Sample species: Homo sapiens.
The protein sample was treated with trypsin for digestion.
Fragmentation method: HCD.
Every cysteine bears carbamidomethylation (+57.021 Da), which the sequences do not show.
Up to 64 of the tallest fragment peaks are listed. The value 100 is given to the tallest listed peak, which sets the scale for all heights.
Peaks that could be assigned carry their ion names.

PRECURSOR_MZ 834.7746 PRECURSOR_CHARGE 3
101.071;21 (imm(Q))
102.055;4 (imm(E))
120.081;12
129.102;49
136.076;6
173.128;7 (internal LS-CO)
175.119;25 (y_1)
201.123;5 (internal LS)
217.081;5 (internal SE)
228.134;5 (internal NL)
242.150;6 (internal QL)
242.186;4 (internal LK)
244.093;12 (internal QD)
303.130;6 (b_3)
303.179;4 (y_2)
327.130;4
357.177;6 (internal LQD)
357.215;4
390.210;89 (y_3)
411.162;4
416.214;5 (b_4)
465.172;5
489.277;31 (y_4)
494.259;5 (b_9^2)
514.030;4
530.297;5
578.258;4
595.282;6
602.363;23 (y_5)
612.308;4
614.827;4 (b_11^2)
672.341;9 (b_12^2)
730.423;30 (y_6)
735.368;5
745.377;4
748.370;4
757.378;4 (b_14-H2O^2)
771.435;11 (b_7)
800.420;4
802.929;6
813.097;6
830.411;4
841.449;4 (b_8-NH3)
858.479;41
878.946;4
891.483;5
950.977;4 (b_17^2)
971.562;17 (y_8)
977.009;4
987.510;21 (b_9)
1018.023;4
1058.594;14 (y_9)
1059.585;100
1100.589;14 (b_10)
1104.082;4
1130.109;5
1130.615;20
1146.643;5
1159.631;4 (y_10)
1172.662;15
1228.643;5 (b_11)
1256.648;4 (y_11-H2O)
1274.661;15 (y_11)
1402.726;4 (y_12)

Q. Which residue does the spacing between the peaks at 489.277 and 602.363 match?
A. Gap 113.086: leucine or isoleucine (L/I), residue mass 113.084.

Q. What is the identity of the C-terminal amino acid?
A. Arginine, written R.

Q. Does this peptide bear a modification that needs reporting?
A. No.

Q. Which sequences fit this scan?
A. SSQLKNLSELQDTSLQQLVSQR
How sure: 99%

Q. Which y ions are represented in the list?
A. y1, y2, y3, y4, y5, y6, y8, y9, y10, y11 and y12.

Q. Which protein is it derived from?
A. Deoxynucleotidyltransferase terminal-interacting protein 2 (DNTTIP2, Q5QJE6), residues 317 to 338.